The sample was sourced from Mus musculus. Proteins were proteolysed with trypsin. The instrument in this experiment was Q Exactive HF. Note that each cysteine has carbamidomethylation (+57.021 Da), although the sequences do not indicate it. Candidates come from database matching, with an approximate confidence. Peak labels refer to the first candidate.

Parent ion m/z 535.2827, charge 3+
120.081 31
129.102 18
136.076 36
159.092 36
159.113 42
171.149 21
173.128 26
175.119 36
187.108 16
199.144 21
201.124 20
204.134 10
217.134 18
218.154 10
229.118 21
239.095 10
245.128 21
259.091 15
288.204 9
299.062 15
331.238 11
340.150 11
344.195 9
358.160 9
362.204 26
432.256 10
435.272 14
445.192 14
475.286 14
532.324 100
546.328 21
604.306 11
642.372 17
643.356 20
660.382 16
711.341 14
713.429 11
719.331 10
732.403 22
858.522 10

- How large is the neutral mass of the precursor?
  1602.826 Da, the result of (m/z minus 1.00728) times 3.

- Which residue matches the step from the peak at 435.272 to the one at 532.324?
  That is a gap of 97.052, so it matches proline (P) (residue mass 97.053).

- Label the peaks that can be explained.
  [(120.081, "Imm-F"), (159.113, "a(2)"), (175.119, "y(1)"), (187.108, "b(2)"), (288.204, "y(2)"), (340.150, "int(VEE-H2O)"), (358.160, "int(VEE)"), (435.272, "y(3)"), (445.192, "b(4)"), (532.324, "y(4)"), (643.356, "y(5)-NH3"), (660.382, "y(5)")]

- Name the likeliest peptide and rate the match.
  SVEEVASEIQPFLR
Match confidence: 99%
Other candidates: none

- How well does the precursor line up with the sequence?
  The calculated m/z is 535.2824, so the error is +0.6 ppm.